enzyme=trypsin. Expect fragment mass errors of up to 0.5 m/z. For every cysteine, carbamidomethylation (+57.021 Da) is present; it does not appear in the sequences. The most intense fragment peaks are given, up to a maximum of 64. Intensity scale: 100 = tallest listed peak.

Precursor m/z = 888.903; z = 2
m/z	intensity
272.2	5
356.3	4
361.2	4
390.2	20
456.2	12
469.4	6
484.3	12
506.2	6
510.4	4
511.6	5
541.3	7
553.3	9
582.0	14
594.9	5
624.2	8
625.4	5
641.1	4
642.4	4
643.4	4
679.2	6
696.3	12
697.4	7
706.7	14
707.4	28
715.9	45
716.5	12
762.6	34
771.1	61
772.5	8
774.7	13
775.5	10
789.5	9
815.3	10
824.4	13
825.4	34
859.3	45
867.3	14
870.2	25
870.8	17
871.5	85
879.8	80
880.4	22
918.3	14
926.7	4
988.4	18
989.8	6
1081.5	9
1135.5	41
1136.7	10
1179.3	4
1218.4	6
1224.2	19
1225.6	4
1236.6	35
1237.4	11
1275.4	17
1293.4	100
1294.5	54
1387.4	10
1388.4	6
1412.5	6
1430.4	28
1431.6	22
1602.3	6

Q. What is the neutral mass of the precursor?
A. (m/z − 1.00728) × 2 = 1775.791 Da.

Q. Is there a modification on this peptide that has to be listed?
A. Yes (methylation on E10).

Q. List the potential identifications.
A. FAQHGTFEYE[Methyl]YSQR
Reliability: strong, 90%

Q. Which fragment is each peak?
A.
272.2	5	?
356.3	4	?
361.2	4	?
390.2	20	y3
456.2	12	a4
469.4	6	?
484.3	12	b4
506.2	6	?
510.4	4	?
511.6	5	?
541.3	7	?
553.3	9	y4
582.0	14	?
594.9	5	?
624.2	8	b6-H2O
625.4	5	?
641.1	4	?
642.4	4	b6
643.4	4	?
679.2	6	y5-NH3
696.3	12	y5
697.4	7	y5 iso1
706.7	14	y11-H2O++
707.4	28	?
715.9	45	y11++
716.5	12	?
762.6	34	?
771.1	61	b7-H2O
772.5	8	?
774.7	13	?
775.5	10	?
789.5	9	?
815.3	10	y13++
824.4	13	?
825.4	34	?
859.3	45	y6
867.3	14	?
870.2	25	?
870.8	17	?
871.5	85	?
879.8	80	parent-H2O++
880.4	22	?
918.3	14	b8
926.7	4	?
988.4	18	y7
989.8	6	?
1081.5	9	b9
1135.5	41	y8
1136.7	10	?
1179.3	4	?
1218.4	6	y9-H2O
1224.2	19	b10
1225.6	4	?
1236.6	35	y9
1237.4	11	y9 iso1
1275.4	17	y10-H2O
1293.4	100	y10
1294.5	54	y10 iso1
1387.4	10	b11
1388.4	6	b11 iso1
1412.5	6	y11-H2O
1430.4	28	y11
1431.6	22	y11 iso1
1602.3	6	b13

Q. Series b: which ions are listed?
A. b4, b6, b8, b9, b10, b11 and b13.